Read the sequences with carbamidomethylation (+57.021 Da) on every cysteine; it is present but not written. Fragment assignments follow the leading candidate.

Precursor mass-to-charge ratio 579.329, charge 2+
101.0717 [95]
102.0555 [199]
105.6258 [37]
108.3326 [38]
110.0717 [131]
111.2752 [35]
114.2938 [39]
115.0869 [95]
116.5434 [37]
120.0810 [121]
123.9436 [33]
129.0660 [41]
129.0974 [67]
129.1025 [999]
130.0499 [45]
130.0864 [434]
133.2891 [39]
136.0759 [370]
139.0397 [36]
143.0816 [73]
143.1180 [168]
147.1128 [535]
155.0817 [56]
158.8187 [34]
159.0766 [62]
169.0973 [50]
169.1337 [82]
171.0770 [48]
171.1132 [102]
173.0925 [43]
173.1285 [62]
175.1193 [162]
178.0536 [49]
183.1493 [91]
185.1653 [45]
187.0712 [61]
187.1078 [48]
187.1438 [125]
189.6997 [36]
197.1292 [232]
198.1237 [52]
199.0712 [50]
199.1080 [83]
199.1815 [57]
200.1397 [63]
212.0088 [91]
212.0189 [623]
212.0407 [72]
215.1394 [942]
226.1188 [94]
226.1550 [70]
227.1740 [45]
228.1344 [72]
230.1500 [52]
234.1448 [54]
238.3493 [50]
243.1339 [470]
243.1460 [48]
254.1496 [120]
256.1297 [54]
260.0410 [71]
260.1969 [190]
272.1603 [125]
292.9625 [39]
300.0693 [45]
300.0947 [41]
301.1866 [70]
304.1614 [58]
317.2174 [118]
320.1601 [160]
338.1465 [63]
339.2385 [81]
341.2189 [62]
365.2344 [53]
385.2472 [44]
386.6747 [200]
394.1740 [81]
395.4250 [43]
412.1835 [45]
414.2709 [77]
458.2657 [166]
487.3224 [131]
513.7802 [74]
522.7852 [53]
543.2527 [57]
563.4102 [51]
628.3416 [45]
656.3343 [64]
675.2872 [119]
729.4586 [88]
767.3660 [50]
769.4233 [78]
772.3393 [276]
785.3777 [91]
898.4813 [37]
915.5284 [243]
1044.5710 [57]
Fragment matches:
m/z 147.1128: y1 +K
m/z 260.1969: y2 +L
m/z 487.3224: y4 +NL
m/z 729.4586: y6 +NK
m/z 365.2344: y6(2+)
m/z 915.5284: y8 +AD
m/z 458.2657: y8(2+)
m/z 1044.5710: y9 +E
m/z 522.7852: y9(2+)
m/z 243.1339: b2 +LE
m/z 785.3777: b7
m/z 129.1025: y1-H2O
m/z 130.0864: y1-NH3
m/z 513.7802: y9-H2O(2+)
m/z 767.3660: b7-H2O
m/z 215.1394: a2
m/z 341.2189: int NLL
m/z 102.0555: imm. E
ID: LEADNKNLLK
Assignment confidence: 0.99
Modifications: none
Monoisotopic mass: 1156.6452 Da
Matched intensity: 42%
Bonds covered: 7 of 9
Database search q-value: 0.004
Measured neutral mass: 1156.643 Da
Residues whose order the peaks leave open: A3-D4, N5-K6

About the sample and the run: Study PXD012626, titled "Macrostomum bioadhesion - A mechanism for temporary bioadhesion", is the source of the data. Organism(s): Macrostomum lignano. Sample conditions: strain: DV1. Digestion was done with trypsin. The spectra come from Q Exactive, and fragmentation was by HCD.